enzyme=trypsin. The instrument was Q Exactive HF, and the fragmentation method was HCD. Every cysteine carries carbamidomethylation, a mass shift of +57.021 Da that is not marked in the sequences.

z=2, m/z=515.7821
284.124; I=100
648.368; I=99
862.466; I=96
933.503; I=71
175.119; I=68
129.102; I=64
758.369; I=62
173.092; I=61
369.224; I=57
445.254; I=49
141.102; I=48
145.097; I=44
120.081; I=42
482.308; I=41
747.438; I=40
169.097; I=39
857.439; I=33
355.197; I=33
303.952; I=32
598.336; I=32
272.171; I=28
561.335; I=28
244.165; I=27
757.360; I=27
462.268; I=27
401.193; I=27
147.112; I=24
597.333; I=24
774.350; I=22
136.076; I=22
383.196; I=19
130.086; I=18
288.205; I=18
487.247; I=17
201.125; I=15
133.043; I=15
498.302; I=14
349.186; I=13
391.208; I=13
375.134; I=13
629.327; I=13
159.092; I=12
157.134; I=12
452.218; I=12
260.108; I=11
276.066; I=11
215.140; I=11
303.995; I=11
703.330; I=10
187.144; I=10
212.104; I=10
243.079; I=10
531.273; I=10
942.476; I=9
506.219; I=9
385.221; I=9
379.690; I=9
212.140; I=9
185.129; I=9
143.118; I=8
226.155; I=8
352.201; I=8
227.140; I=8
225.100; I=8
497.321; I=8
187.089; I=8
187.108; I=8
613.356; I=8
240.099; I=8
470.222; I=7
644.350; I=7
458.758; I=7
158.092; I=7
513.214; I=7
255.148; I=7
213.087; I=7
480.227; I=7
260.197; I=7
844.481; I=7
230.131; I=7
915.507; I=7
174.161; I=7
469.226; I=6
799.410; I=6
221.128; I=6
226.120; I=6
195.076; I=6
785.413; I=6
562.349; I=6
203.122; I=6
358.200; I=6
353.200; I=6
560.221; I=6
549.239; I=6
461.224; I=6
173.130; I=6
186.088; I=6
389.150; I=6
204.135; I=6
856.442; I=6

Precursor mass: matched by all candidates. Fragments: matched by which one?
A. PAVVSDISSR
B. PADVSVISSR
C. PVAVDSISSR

B = PADVSVISSR.

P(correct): 99%
Fragment assignments: [(175.12, "y1"), (349.19, "y3"), (462.27, "y4"), (561.34, "y5"), (648.37, "y6"), (747.44, "y7"), (862.47, "y8"), (933.50, "y9"), (169.10, "b2"), (284.12, "b3"), (383.20, "b4"), (470.22, "b5"), (856.44, "b9"), (158.09, "y1-NH3"), (272.17, "y5-H2O^2"), (452.22, "b5-H2O"), (141.10, "a2"), (355.20, "a4")]